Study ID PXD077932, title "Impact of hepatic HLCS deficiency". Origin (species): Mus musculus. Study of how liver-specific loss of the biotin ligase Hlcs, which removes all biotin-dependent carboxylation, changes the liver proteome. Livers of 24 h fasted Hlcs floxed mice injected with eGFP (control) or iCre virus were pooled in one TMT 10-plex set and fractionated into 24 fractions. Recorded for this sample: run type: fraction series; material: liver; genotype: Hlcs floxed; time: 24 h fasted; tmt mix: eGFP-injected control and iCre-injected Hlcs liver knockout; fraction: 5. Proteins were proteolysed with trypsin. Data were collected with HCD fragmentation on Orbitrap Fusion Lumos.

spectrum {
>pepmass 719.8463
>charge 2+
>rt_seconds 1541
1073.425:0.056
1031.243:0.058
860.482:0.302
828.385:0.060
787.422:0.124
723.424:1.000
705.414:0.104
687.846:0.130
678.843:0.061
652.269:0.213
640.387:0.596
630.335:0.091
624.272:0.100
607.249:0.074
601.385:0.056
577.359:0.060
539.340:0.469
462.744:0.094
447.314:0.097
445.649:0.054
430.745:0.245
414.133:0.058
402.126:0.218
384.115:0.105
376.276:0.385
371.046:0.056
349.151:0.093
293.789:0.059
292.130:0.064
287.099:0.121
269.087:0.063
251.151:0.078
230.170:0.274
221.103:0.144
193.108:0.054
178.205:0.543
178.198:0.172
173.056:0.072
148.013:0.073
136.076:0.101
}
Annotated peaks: [(376.28, "y1"), (539.34, "y2"), (640.39, "y3"), (787.42, "y4"), (462.74, "y5^2+"), (173.06, "b2"), (287.10, "b3"), (402.13, "b4"), (652.27, "b6"), (723.42, "y4-CH4SO"), (860.48, "y5-CH4SO"), (430.75, "y5-CH4SO^2+"), (269.09, "b3-H2O"), (384.12, "b4-H2O"), (624.27, "a6"), (687.85, "precursor-CH4SO^2+"), (136.08, "imm. Y"), (230.17, "cleaved tag")]
Sequence: DGNDLHM(+15.99)TYK(+229.16) (prob. 99%)
PTMs: oxidation on M7 and a TMT 6/10/11-plex tag on K10 | Formula: C58[13C]4H96N15[15N]O21S | Calculated monoisotopic mass: 1437.6761 Da | From protein: DnaJ homolog subfamily A member 2 (Dnaja2, Q9QYJ0) | Location: 263-272 | Measured neutral mass: 1437.678 Da